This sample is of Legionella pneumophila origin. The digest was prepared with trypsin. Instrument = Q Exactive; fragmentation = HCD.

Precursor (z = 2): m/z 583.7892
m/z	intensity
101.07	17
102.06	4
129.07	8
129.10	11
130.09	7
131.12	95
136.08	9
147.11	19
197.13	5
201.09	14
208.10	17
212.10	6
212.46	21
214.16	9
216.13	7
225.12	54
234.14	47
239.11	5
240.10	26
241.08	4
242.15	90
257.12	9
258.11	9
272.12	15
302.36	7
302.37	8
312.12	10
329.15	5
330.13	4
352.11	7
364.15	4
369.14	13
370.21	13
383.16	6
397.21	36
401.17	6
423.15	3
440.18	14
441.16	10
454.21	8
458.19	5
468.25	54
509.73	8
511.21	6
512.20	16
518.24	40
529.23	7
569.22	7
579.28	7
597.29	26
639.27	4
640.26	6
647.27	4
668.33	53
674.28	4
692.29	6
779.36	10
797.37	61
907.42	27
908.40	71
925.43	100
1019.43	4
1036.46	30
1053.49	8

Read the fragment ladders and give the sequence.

For precursor m/z 583.7892 and charge 2+: neutral mass 1165.564 Da.

Here is the y series, read from the C-terminus and starting from water plus a proton (19.018):
y1 147.11: +128.09 = K
y2 234.14: +87.03 = S
y3 397.21: +163.07 = Y
y4 468.25: +71.04 = A
y5 597.29: +129.04 = E
y6 668.33: +71.04 = A
y7 797.37: +129.04 = E
y8 925.43: +128.06 = Q
y9 1053.49: +128.06 = Q
Spacing between the final y ion and MH+: 113.08 = L/I

We read the b series from the N-terminus, starting from a proton (1.007):
b2 242.15: +241.14 = a mass that would fit L/I + Q
b3 370.21: +128.06 = Q

Calculated mass 1165.562 Da; matched peptide IQQEAEAYSK. The steps do not tell L from I, so the letters chosen there are not shown by the ladders.

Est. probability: 0.99
Labelled peaks:
925.43: y8
242.15: b2
908.40: y8-17
797.37: y7
225.12: b2-17
468.25: y4
668.33: y6
234.14: y2
518.24: y9-18^2
397.21: y3
1036.46: y9-17
907.42: y8-18
240.10: int. QE-18
597.29: y5
147.11: y1
101.07: imm Q
272.12: int. AEA
201.09: int. EA
370.21: b3
129.10: y1-18
779.36: y7-18
312.12: int. EAE-18
214.16: a2
258.11: int. QE
257.12: int. QQ
136.08: imm Y
454.21: y8-18^2
1053.49: y9
216.13: y2-18
579.28: y5-18
130.09: y1-17
401.17: int. EAEA
329.15: int. QEA
458.19: int. QEAE
330.13: int. EAE
102.06: imm E
364.15: int. EAY